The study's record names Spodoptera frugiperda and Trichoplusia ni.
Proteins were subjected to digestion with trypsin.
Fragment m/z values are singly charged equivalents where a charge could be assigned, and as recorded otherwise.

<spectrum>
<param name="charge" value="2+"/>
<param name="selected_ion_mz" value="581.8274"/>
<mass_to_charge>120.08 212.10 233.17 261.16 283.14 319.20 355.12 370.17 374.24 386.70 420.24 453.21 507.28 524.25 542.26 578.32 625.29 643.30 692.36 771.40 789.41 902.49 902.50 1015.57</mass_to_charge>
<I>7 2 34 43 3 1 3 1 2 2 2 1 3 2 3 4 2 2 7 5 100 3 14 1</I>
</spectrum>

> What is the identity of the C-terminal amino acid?
Lysine, written K.

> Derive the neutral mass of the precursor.
Result 1161.640 Da; calc: (m/z − 1.00728) × 2.

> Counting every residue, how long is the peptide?
A total of 11 residues.

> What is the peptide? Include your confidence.
* FLIPNASTATK, 0.99

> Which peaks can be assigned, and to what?
Imm-F 120.08
PN internal 212.10
a2 233.17
b2 261.16
PNA internal 283.14
y3 319.20
PNAS internal 370.17
b3 374.24
y8-NH3 2+ 386.70
y4 420.24
y5 507.28
PNASTA internal 542.26
y6 578.32
y7 692.36
y8-H2O 771.40
y8 789.41
y9 902.50
y10 1015.57

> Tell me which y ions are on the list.
y3, y4, y5, y6, y7, y8, y9 and y10.

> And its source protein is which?
TBC1 domain family member 23 (LOC113497550, A0A7E5VX71, Trichoplusia ni), residues 655 to 665.

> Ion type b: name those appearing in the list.
b2 and b3.